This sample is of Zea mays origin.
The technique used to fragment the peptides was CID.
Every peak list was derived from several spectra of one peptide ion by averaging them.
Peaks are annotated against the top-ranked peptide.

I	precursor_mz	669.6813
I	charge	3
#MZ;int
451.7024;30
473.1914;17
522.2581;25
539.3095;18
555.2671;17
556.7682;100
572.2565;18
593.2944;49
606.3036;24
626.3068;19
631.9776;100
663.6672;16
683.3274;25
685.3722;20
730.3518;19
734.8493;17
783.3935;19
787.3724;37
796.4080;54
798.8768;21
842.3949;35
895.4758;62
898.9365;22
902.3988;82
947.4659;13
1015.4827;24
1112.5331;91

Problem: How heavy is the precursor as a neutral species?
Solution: 2006.022 Da, found by subtracting 1.00728 from the m/z and multiplying the difference by 3.

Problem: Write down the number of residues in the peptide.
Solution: Peptide length = 18 residues.

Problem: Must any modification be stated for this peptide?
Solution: Yes, report deamidation on N11.

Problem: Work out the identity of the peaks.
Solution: {"522.2581": "y4", "593.2944": "y5 +A", "730.3518": "y6 +H", "787.3724": "y7 +G", "902.3988": "y8 +N(deam)", "451.7024": "y8²⁺", "1015.4827": "y9 +L", "1112.5331": "y10 +P", "556.7682": "y10²⁺", "606.3036": "y11²⁺ +V", "734.8493": "y13²⁺ +EQ", "798.8768": "y14²⁺ +Q", "842.3949": "y15²⁺ +S", "898.9365": "y16²⁺ +L", "947.4659": "y17²⁺ +P", "631.9776": "y17³⁺", "539.3095": "b5", "796.4080": "b7 +EQ", "895.4758": "b8 +V", "663.6672": "prec-H2O³⁺", "473.1914": "int. SQEQ", "555.2671": "int. PLSQE", "683.3274": "int. PLSQEQ"}

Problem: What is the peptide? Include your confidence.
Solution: LPLSQEQVPLN(deam)GHAFEAR
Assignment confidence: high